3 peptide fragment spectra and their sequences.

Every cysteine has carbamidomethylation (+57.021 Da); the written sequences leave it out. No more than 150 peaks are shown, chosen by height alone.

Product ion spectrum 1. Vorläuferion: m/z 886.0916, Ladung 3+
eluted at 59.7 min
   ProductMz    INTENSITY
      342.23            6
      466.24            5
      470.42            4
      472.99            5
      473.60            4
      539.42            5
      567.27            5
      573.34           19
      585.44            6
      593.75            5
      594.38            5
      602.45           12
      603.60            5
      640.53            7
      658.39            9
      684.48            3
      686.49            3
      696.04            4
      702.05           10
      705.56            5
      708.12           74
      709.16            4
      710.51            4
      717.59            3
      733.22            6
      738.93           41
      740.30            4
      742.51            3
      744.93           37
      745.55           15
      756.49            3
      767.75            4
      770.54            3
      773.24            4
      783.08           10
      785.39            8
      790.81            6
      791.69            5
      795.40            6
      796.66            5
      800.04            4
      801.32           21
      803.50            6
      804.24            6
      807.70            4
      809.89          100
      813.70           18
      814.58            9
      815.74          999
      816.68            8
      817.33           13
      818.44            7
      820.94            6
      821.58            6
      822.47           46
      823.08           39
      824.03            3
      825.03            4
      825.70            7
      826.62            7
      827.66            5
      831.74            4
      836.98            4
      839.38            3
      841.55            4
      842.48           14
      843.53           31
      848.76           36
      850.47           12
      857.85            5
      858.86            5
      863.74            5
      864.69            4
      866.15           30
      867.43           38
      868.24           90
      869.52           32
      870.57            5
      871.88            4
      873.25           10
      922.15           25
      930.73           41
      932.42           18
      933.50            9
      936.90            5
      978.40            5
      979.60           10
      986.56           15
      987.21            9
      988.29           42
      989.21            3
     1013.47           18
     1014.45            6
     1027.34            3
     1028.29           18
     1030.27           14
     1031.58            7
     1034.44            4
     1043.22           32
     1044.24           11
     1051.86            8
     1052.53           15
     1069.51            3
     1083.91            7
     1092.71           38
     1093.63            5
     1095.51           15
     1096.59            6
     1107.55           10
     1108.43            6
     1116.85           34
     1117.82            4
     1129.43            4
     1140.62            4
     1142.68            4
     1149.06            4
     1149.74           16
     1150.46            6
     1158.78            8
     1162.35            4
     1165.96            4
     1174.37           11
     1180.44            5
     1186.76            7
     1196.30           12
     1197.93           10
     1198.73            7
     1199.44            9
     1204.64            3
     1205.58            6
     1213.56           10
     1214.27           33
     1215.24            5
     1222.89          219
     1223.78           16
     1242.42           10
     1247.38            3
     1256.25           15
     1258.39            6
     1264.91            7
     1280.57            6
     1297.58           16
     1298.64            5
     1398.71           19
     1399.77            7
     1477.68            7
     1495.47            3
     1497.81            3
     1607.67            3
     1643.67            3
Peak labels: 708.12: y12^2+, 822.47: y14^2+, 930.73: y16^2+, 1116.85: y19^2+, 744.93: y19^3+, 1222.89: y21^2+, 815.74: y21^3+, 848.76: y22^3+, 1092.71: b19^2+, 1043.22: y18-H2O^2+
Putative IDs: {"IVPDEKDTDNDVEPTRDDEIVNK": "fairly high, 90%"}
PTMs: none
Formula: C110H178N30O46
Theoretical neutral mass: 2655.2511 Da
Cleavages seen: 7 of 22
Species: Saccharomyces cerevisiae

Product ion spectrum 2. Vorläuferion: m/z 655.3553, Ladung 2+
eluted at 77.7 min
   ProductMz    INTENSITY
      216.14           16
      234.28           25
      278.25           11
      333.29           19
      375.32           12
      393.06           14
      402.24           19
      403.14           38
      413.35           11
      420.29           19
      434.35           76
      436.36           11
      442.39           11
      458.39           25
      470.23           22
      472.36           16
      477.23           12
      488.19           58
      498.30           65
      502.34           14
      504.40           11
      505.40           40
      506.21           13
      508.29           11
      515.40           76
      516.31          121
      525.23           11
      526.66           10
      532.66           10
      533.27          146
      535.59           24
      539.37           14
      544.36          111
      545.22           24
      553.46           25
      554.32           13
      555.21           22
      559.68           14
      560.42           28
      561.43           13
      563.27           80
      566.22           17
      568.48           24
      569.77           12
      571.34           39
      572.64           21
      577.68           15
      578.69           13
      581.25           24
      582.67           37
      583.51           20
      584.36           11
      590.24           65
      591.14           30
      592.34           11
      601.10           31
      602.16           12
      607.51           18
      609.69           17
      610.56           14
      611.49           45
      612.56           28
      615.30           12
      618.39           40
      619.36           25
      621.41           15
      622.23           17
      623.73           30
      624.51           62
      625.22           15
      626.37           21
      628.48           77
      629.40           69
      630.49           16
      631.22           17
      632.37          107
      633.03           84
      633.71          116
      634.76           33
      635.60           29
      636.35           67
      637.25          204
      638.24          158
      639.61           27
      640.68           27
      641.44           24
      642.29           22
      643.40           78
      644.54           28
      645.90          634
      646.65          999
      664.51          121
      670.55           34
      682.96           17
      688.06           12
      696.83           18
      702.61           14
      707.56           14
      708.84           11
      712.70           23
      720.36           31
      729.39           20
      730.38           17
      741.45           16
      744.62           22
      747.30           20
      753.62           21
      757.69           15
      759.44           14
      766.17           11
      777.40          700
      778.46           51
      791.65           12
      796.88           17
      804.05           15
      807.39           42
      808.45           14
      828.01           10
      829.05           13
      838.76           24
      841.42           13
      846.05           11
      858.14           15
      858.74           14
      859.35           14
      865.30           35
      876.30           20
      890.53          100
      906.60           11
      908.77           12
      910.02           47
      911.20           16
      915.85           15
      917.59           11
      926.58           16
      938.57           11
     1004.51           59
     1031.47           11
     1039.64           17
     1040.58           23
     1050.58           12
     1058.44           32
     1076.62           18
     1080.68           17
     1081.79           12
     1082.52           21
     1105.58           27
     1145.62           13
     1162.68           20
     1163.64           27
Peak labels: 234.28: y2, 434.35: y4, 563.27: y5, 664.51: y6, 777.40: y7, 890.53: y8, 1004.51: y9, 1105.58: y10, 1162.68: y11, 533.27: b5, 1163.64: b11, 544.36: y10-H2O^2+, 403.14: b4-NH3, 516.31: b5-NH3, 618.39: a6, 646.65: precursor-H2O^2+, 778.46: y7 M+1
Putative IDs: {"FGTNIITETVSK": "high, 99%"}
PTMs: none
Formula: C58H96N14O20
Theoretical neutral mass: 1308.6925 Da
Cleavages seen: 10 of 11
Species: Saccharomyces cerevisiae

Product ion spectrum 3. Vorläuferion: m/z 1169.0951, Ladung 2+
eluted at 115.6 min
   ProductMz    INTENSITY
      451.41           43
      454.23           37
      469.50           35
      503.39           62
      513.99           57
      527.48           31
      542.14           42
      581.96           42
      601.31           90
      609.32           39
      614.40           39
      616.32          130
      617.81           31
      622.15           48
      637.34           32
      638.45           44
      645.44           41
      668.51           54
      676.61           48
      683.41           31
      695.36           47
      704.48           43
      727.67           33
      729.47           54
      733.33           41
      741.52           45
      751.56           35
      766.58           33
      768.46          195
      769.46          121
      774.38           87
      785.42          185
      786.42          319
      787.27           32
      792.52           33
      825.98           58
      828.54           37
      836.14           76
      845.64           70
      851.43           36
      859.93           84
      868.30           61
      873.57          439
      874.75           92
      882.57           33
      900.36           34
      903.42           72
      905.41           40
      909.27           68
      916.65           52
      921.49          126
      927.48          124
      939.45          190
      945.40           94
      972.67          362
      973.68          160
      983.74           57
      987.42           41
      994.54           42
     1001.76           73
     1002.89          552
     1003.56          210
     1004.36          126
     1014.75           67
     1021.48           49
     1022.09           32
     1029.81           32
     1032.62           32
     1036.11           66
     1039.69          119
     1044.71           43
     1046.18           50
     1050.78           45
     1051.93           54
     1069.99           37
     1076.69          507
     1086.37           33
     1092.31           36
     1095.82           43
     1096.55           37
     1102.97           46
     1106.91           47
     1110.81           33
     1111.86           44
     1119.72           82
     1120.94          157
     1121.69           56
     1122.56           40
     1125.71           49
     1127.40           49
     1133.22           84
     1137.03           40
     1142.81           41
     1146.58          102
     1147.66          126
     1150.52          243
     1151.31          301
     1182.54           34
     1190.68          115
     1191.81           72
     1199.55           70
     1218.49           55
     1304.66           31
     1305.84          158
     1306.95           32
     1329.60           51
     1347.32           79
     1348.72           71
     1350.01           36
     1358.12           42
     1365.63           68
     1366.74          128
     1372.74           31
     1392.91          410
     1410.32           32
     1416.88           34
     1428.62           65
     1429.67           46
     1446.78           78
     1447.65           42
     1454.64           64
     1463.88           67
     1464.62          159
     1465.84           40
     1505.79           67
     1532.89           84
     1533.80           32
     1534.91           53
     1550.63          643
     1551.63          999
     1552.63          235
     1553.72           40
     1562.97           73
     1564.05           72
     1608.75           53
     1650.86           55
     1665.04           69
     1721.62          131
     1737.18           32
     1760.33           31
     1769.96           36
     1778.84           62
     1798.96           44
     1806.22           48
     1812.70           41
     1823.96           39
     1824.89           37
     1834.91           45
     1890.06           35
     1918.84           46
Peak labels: 503.39: y4, 616.32: y5, 729.47: y6, 786.42: y7, 873.57: y8, 972.67: y9, 1119.72: y10, 1190.68: y11, 1305.84: y12, 1392.91: y13, 1505.79: y14, 1562.97: y15, 1823.96: y18, 601.31: b6, 945.40: b10, 1147.66: b12, 1218.49: b13, 1365.63: b14, 1464.62: b15, 1551.63: b16, 1608.75: b17, 1721.62: b18, 1834.91: b19, 768.46: y7-H2O, 859.93: y17-H2O^2+, 927.48: b10-H2O, 1446.78: b15-H2O, 787.27: y7 M+1, 874.75: y8 M+1, 973.68: y9 M+1, 1191.81: y11 M+1, 1306.95: y12 M+1, 1447.65: b15-H2O M+1, 1552.63: b16 M+1, 1564.05: y15 M+1, 1824.89: y18 M+1
Putative IDs: {"VVGEESSSGLSDAFVSGILNEIK": "high, 99%"}
PTMs: none
Formula: C101H165N25O38
Theoretical neutral mass: 2336.1747 Da
Cleavages seen: 14 of 22
Species: Saccharomyces cerevisiae

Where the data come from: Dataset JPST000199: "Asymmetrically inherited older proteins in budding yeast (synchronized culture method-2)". Material from Saccharomyces cerevisiae was analysed. Digestion protease: trypsin. Data acquired on LTQ Orbitrap. Fragments were measured at unit resolution, so match them within 0.5 m/z.